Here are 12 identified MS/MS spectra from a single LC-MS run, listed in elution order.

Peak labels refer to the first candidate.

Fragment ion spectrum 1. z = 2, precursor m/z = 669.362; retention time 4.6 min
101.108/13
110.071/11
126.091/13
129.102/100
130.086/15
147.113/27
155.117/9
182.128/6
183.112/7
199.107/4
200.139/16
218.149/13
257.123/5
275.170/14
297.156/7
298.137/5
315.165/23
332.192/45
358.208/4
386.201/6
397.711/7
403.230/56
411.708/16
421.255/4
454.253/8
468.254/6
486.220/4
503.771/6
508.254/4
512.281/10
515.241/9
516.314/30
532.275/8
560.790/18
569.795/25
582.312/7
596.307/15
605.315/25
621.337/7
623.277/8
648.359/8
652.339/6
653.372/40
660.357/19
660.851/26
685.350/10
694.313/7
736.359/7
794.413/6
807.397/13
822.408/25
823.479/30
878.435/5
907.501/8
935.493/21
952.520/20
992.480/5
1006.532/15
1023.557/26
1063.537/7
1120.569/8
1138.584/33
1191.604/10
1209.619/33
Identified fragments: 101.108 [a1] | 110.071 [H immonium] | 126.091 [K(ac)-NH3 immonium] | 129.102 [y1-H2O] | 130.086 [y1-NH3] | 147.113 [y1] | 182.128 [b2-H2O] | 183.112 [b2-NH3] | 200.139 [b2] | 218.149 [y2] | 257.123 [int. AGGA] | 275.170 [y3] | 297.156 [b3-H2O] | 298.137 [b3-NH3] | 315.165 [b3] | 332.192 [y4] | 358.208 [a4] | 386.201 [b4] | 403.230 [y5] | 411.708 [b7^2] | 421.255 [int. K[+42.0106]HI] | 468.254 [b8^2] | 486.220 [int. DAEK[+42.0106]] | 503.771 [b9^2] | 508.254 [int. AEK[+42.0106]H] | 512.281 [y10^2] | 515.241 [b5] | 516.314 [y6] | 532.275 [b10^2] | 560.790 [b11^2] | 569.795 [y11^2] | 596.307 [b12^2] | 605.315 [y12^2] | 653.372 [y7] | 660.357 [p-H2O^2] | 660.851 [p-NH3^2] | 685.350 [b6] | 794.413 [a7] | 822.408 [b7] | 823.479 [y8] | 907.501 [a8] | 935.493 [b8] | 952.520 [y9] | 1006.532 [b9] | 1023.557 [y10] | 1120.569 [b11] | 1138.584 [y11] | 1191.604 [b12] | 1209.619 [y12]
Top candidate: KADAEK[+42.0106]HIAGGAK, probability 0.99
Explained intensity: 89% | Protein: Glyceraldehyde-3-phosphate dehydrogenase (gap, Q9Z518) | Location: 104-116 | Stretches of unproven order: none

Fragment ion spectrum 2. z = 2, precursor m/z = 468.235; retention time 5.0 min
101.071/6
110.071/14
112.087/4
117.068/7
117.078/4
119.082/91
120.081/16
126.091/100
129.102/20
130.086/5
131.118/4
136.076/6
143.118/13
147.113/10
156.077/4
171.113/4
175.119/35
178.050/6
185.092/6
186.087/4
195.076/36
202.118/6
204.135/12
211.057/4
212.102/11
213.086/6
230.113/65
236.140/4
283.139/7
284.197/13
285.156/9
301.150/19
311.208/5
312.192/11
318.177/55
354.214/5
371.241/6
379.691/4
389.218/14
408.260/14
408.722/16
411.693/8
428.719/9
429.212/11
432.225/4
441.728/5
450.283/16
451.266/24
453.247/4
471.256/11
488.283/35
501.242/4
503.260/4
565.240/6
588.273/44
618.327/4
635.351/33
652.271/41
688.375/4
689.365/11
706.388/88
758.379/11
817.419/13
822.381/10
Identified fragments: 101.071 [Q immonium] | 112.087 [R-NH3 immonium] | 126.091 [K(ac)-NH3 immonium] | 143.118 [K(ac) immonium] | 175.119 [y1] | 284.197 [b2] | 379.691 [y6-CH4SO^2] | 411.693 [y6^2] | 501.242 [y4-CH4SO] | 565.240 [y4] | 588.273 [y5-CH4SO] | 652.271 [y5] | 758.379 [y6-CH4SO] | 822.381 [y6]
Top candidate: LK[+42.0106]SQM[+15.9949]DR, probability 0.90
Explained intensity: 28% | Protein: Glutaredoxin-like protein (SCO5187, Q9FCK1) | Location: 19-25 | Stretches of unproven order: Q4-D6

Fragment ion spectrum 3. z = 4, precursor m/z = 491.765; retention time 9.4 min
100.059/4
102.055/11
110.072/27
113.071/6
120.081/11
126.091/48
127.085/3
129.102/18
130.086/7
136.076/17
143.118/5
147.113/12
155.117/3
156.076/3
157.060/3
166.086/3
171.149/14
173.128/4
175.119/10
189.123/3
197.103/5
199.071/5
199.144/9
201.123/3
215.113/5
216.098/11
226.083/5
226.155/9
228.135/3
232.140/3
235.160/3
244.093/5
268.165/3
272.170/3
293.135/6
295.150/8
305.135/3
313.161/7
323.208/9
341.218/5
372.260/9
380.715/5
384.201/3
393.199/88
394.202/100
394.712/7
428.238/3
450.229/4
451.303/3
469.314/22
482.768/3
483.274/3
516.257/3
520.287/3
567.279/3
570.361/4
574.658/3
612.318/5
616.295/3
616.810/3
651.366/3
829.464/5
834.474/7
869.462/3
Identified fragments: 102.055 [E immonium] | 110.072 [H immonium] | 120.081 [F immonium] | 126.091 [K(ac)-NH3 immonium] | 129.102 [y1-H2O] | 130.086 [y1-NH3] | 136.076 [Y immonium] | 143.118 [K(ac) immonium] | 147.113 [y1] | 216.098 [a2] | 226.083 [b2-H2O] | 235.160 [y4^2] | 244.093 [b2] | 323.208 [int. PPK] | 372.260 [y3] | 384.201 [int. HVF] | 451.303 [y4-H2O] | 469.314 [y4] | 483.274 [int. VFHV] | 516.257 [b8^2] | 570.361 [y5] | 651.366 [int. PK[+42.0106]HVF] | 834.474 [y7]
Top candidate: NEPK[+42.0106]HVFHVTYTPPKK, probability 0.90
Explained intensity: 40% | Protein: Adenylate kinase (adk, P43414) | Location: 132-147 | Stretches of unproven order: N1-E2, P3-H8, T10-Y11, P14-K15

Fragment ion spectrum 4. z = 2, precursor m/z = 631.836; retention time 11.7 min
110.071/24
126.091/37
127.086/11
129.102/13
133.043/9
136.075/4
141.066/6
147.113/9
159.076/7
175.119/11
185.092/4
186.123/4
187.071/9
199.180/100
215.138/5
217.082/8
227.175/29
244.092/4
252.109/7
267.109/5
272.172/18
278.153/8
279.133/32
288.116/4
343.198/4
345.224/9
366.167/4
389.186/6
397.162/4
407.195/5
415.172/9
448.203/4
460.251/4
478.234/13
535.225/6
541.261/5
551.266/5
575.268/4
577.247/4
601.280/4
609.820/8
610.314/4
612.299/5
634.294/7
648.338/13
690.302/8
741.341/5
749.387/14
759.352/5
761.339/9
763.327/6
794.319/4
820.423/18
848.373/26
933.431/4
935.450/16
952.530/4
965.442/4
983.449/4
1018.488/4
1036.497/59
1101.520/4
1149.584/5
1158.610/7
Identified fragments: 126.091 [K(ac)-NH3 immonium] | 129.102 [y1-H2O] | 147.113 [y1] | 159.076 [int. DA-CO] | 187.071 [int. DA] | 199.180 [a2] | 215.138 [int. IT] | 217.082 [int. TD] | 227.175 [b2] | 278.153 [y2] | 343.198 [int. ATK[+42.0106]] | 389.186 [y3-H2O] | 407.195 [y3] | 478.234 [y4] | 648.338 [y5] | 749.387 [y6] | 820.423 [y7] | 935.450 [y8] | 1018.488 [y9-H2O] | 1036.497 [y9] | 1149.584 [y10]
Top candidate: IITDATK[+42.0106]AEMK, probability 0.99
Explained intensity: 54% | Protein: Ketol-acid reductoisomerase (NADP(+)) 1 (ilvC1, Q9Z565) | Location: 266-276 | Stretches of unproven order: none

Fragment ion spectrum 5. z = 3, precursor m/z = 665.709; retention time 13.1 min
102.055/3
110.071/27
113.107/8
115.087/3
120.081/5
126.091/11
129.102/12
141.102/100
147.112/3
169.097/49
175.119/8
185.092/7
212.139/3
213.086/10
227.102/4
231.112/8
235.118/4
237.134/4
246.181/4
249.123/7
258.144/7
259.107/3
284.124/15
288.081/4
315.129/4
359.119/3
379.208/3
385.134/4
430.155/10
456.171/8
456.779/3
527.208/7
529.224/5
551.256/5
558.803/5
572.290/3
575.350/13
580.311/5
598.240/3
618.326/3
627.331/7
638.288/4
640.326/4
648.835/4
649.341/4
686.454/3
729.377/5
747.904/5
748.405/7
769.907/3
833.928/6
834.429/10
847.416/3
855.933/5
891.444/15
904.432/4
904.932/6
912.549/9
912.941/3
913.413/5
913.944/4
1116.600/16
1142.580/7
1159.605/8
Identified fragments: 102.055 [E immonium] | 126.091 [K(ac)-NH3 immonium] | 175.119 [y1] | 235.118 [b4-NH3^2] | 258.144 [b2] | 456.779 [y8^2] | 686.454 [y6] | 729.377 [b6] | 912.549 [y8]
Top candidate: SK[+42.0106]VEKDPEKPEIVVTVR, probability 0.90
Explained intensity: 10% | Protein: DNA-binding response regulator MtrA (SCO3013, Q9KYW8) | Location: 204-220 | Stretches of unproven order: S1-K2, V3-D6, P7-K9, P10-E11, I12-V16

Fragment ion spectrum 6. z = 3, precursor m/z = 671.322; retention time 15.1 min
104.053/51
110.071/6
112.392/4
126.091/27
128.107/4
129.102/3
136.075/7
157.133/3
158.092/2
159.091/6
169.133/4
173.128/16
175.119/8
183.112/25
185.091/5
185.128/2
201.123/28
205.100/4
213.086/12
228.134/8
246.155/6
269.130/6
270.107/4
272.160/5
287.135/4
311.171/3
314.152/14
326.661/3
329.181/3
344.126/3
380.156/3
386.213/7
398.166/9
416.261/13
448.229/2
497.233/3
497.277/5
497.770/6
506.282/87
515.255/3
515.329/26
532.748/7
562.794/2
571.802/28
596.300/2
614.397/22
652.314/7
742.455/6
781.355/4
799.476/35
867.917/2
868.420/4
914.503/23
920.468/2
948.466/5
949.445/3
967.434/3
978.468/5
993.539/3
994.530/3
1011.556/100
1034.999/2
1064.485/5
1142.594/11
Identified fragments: 110.071 [H immonium] | 126.091 [K(ac)-NH3 immonium] | 158.092 [y1-NH3] | 159.091 [W immonium] | 175.119 [y1] | 326.661 [y5^2] | 386.213 [y3] | 515.255 [y4] | 532.748 [y8^2] | 652.314 [y5] | 781.355 [y6] | 920.468 [a9] | 948.466 [b9] | 967.434 [y7] | 1064.485 [y8]
Top candidate: SGWK[+42.0106]GHGPVPWEHEPNR, probability 0.90
Explained intensity: 13% | Protein: DUF3151 domain-containing protein (SCO3647, Q9X8R4) | Location: 86-102 | Stretches of unproven order: S1-V9, P15-N16

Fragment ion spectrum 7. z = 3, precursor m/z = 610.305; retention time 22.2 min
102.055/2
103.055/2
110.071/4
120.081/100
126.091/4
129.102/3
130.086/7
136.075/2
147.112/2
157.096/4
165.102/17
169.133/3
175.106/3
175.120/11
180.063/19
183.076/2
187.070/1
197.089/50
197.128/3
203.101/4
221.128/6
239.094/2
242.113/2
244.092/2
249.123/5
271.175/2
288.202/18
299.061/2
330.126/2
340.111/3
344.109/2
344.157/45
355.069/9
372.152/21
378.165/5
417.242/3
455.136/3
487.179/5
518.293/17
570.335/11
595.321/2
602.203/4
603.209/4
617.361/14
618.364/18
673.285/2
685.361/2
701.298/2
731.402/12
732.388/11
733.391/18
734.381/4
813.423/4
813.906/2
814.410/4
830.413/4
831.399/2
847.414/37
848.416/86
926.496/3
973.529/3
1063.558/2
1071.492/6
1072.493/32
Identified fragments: 102.055 [E immonium] | 110.071 [H immonium] | 120.081 [F immonium] | 126.091 [K(ac)-NH3 immonium] | 175.106 [a2] | 175.120 [y1] | 203.101 [b2] | 242.113 [b3-H2O] | 570.335 [y4] | 685.361 [y5] | 813.423 [y6] | 813.906 [y13^2] | 814.410 [y13^2+i] | 926.496 [y7] | 1063.558 [y8]
Top candidate: TTGVEFMHIQDPK[+42.0106]QR, probability 0.99
Explained intensity: 23% | Protein: Multifunctional 2-oxoglutarate metabolism enzyme (SCO5281, Q9FBR4) | Location: 500-514 | Stretches of unproven order: G3-M7, P12-Q14

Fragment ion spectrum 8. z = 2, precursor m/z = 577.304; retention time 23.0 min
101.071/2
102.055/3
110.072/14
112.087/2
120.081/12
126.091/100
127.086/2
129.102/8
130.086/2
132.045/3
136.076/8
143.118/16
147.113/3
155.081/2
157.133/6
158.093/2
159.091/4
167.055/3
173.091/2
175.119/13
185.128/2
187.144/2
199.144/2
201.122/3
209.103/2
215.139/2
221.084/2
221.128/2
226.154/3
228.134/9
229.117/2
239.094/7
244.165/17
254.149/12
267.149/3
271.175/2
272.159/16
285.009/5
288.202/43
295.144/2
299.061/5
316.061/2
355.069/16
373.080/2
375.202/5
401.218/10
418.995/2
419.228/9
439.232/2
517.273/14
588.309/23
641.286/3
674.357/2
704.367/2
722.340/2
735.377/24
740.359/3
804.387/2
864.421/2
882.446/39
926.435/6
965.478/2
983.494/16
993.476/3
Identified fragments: 112.087 [R-NH3 immonium] | 120.081 [F immonium] | 126.091 [K(ac)-NH3 immonium] | 143.118 [a1] | 158.093 [y1-NH3] | 175.119 [y1] | 201.122 [int. DL-CO] | 229.117 [int. DL] | 244.165 [a2] | 254.149 [b2-H2O] | 267.149 [int. FF-CO] | 271.175 [y2-NH3] | 272.159 [b2] | 288.202 [y2] | 295.144 [int. FF] | 401.218 [b3-H2O] | 419.228 [b3] | 517.273 [y5] | 588.309 [y6] | 735.377 [y7] | 882.446 [y8] | 965.478 [y9-H2O] | 983.494 [y9]
Top candidate: K[+42.0106]TFFAGGDLR, probability 0.99
Explained intensity: 70% | Protein: Fatty acid oxidative multifunctional enzyme (SCO6732, Q9X7N8) | Location: 64-73 | Stretches of unproven order: G6-D8

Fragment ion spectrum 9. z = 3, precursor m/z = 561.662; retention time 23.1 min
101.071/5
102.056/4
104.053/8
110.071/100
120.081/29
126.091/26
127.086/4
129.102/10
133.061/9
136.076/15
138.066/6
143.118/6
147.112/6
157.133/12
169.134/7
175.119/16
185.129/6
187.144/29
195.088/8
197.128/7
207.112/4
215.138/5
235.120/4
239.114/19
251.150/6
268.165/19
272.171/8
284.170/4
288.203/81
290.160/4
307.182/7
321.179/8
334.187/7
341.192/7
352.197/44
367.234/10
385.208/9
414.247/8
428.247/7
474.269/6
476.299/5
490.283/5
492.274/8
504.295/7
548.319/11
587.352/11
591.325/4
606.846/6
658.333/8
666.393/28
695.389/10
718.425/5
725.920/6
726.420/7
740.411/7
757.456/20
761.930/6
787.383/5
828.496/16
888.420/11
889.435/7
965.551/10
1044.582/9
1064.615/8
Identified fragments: 110.071 [H immonium] | 126.091 [K(ac)-NH3 immonium] | 143.118 [K(ac) immonium] | 157.133 [int. LA-CO] | 175.119 [y1] | 185.129 [int. LA] | 187.144 [a2] | 197.128 [b2-H2O] | 215.138 [b2] | 235.120 [int. HP] | 251.150 [int. LH] | 268.165 [int. PK[+42.0106]] | 288.203 [y2] | 334.187 [b3-H2O] | 352.197 [b3] | 367.234 [int. PK[+42.0106]V] | 428.247 [b7^2] | 474.269 [y4] | 490.283 [y13^3] | 492.274 [b9^2] | 504.295 [int. HPK[+42.0106]V] | 587.352 [y5] | 666.393 [y12^2] | 718.425 [b6] | 725.920 [y13-H2O^2] | 726.420 [y13-H2O^2+i] | 757.456 [y7] | 828.496 [y8] | 965.551 [y9] | 1064.615 [y10]
Top candidate: TLHPK[+42.0106]VHAGILADLR, probability 0.99
Explained intensity: 65% | Protein: Bifunctional purine biosynthesis protein PurH (purH, Q9KY50) | Location: 75-89 | Stretches of unproven order: T1-L2, P4-K5, A12-D13
Likely co-fragmented peptide: THIPVFVTESMVGHK, 3+, precursor 561.30. Ions: 147.112 [y1] | 239.114 [b2] | 284.170 [y2] | 341.192 [y3] | 548.319 [b5] | 658.333 [y6] | 695.389 [b6] | 888.420 [y8]

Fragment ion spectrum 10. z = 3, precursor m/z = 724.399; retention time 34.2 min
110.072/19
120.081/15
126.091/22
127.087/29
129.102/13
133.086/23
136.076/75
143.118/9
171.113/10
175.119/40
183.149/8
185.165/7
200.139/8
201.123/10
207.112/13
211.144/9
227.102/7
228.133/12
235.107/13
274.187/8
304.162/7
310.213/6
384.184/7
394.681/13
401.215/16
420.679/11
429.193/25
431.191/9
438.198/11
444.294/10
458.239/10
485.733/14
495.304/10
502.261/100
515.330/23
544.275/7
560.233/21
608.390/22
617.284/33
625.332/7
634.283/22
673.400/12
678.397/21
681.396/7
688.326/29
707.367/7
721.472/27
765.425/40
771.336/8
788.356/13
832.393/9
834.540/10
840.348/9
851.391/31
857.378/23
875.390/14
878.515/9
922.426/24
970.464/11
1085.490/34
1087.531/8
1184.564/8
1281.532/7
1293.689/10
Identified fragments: 126.091 [K(ac)-NH3 immonium] | 136.076 [Y immonium] | 143.118 [K(ac) immonium] | 175.119 [y1] | 274.187 [y2] | 444.294 [y3] | 495.304 [b5] | 515.330 [y4] | 608.390 [b6] | 678.397 [y5] | 721.472 [b7] | 765.425 [y6] | 878.515 [y7] | 1293.689 [b12]
Top candidate: ARPAVLLLNDDDLSYAK[+42.0106]VR, probability 0.99
Explained intensity: 29% | Protein: Aminopeptidase N (pepN, Q9L1Z2) | Location: 530-548 | Stretches of unproven order: A1-V5, L8-D12

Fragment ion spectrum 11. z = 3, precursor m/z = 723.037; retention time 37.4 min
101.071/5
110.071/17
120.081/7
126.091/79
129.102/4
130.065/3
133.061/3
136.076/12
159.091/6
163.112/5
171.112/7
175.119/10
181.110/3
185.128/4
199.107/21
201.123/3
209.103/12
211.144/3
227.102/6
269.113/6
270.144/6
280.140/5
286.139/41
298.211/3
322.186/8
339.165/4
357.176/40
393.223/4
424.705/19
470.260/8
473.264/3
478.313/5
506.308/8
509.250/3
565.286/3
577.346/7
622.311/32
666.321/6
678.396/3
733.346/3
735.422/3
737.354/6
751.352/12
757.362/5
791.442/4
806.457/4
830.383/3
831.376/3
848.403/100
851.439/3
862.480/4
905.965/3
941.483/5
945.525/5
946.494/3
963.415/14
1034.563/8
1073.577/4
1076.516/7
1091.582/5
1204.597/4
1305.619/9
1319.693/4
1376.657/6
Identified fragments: 101.071 [Q immonium] | 110.071 [H immonium] | 120.081 [F immonium] | 126.091 [K(ac)-NH3 immonium] | 159.091 [W immonium] | 175.119 [y1] | 181.110 [int. AH-CO] | 185.128 [int. AL] | 199.107 [int. PE-CO] | 209.103 [int. AH] | 227.102 [int. PE] | 269.113 [b2-NH3] | 280.140 [int. AHA] | 286.139 [b2] | 298.211 [int. ALI] | 322.186 [y2] | 339.165 [b3-H2O] | 357.176 [b3] | 393.223 [int. IAHA] | 424.705 [y7^2] | 470.260 [b4] | 473.264 [b9-H2O^2] | 565.286 [y4] | 622.311 [y5] | 733.346 [y6-H2O] | 751.352 [y6] | 757.362 [y13^2] | 791.442 [b7] | 831.376 [y7-NH3] | 848.403 [y7] | 862.480 [b8] | 905.965 [y16^2] | 941.483 [y17^2] | 946.494 [b9-NH3] | 1073.577 [b10-H2O] | 1076.516 [y9] | 1091.582 [b10] | 1305.619 [y11] | 1319.693 [b12] | 1376.657 [y12]
Top candidate: DK[+42.0106]ALIAHATQIDPEGGWFR, probability 0.99
Explained intensity: 80% | Protein: Mycothiol S-conjugate amidase (mca, Q9ADK0) | Location: 236-254 | Stretches of unproven order: D1-K2, I5-A6, T9-Q10, I11-D12, G16-W17

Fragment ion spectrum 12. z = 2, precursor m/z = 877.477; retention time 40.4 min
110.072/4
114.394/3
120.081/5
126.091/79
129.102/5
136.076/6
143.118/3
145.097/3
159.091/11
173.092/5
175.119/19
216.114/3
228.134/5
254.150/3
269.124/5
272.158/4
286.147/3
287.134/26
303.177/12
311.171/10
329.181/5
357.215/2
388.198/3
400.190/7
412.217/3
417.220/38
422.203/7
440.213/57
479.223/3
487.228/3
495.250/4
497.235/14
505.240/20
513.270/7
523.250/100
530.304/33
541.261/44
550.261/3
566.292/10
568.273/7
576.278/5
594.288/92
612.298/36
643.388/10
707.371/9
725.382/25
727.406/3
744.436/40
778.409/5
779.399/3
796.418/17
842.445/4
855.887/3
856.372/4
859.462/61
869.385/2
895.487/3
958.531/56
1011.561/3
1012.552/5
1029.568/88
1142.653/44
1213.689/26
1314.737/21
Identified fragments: 126.091 [K(ac)-NH3 immonium] | 143.118 [K(ac) immonium] | 145.097 [int. TA-CO] | 173.092 [int. TA] | 175.119 [y1] | 228.134 [int. GK[+42.0106]] | 254.150 [int. K[+42.0106]T-H2O] | 272.158 [int. K[+42.0106]T] | 303.177 [y2] | 311.171 [int. TGK[+42.0106]-H2O] | 329.181 [int. TGK[+42.0106]] | 357.215 [int. TALA] | 400.190 [y3-NH3] | 412.217 [a4] | 417.220 [y3] | 422.203 [b4-H2O] | 440.213 [b4] | 513.270 [a5] | 523.250 [b5-H2O] | 530.304 [y4] | 541.261 [b5] | 594.288 [b6-H2O] | 612.298 [b6] | 643.388 [y5] | 707.371 [b7-H2O] | 725.382 [b7] | 727.406 [y6-NH3] | 744.436 [y6] | 778.409 [b8-H2O] | 779.399 [b8-NH3] | 796.418 [b8] | 859.462 [y7] | 895.487 [b9] | 958.531 [y8] | 1011.561 [y9-H2O] | 1029.568 [y9] | 1142.653 [y10] | 1213.689 [y11] | 1314.737 [y12]
Top candidate: [-17.0265]-QTGK[+42.0106]TALAVDTIINQR, probability 0.99
Explained intensity: 86% | Protein: ATP synthase subunit alpha (atpA, Q9K4D5) | Location: 176-191 | Stretches of unproven order: Q1-K4

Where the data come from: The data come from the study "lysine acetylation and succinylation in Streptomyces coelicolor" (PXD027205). The sample was taken from Streptomyces coelicolor. Recorded for this sample: strain: M145; material: mycelium cells; medium: TSB with 50 mM glucose; time: log phase, 2 days. The digest was prepared with trypsin. Mass spectrometer: Q Exactive HF-X. Fragmentation method: HCD.